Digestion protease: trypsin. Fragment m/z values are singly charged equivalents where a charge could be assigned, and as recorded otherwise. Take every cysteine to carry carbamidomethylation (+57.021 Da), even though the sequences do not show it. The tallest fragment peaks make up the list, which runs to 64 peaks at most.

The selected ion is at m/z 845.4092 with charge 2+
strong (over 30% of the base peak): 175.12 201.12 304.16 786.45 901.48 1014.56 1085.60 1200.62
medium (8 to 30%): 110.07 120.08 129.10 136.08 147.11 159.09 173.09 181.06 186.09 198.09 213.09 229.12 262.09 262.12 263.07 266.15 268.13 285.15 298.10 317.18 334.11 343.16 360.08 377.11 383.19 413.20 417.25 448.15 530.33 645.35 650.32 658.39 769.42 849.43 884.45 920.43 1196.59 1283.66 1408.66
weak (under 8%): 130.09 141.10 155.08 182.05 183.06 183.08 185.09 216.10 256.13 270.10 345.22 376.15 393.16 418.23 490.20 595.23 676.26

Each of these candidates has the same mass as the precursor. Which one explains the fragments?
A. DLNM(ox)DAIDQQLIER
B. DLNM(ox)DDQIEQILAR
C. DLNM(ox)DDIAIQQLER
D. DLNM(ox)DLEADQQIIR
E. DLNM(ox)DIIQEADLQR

The answer is A, DLNM(ox)DAIDQQLIER. Tally of matched b and y ions: 14 for A, 6 for B, 9 for C, 6 for D and 6 for E.

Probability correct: 99%
Annotated peaks:
- y7, 901.48
- y8, 1014.56
- a2, 201.12
- y6, 786.45
- y1, 175.12
- y9, 1085.60
- y10, 1200.62
- y2, 304.16
- b2, 229.12
- y3, 417.25
- b3, 343.16
- y4, 530.33
- int NM(ox), 262.09
- int NM(ox)D, 377.11
- y11-CH4SO, 1283.66
- y6-NH3, 769.42
- int M(ox)D, 263.07
- y5, 658.39
- int NM(ox)DA, 448.15
- int M(ox)DA, 334.11
- y7-NH3, 884.45
- b6, 676.26
- b4, 490.20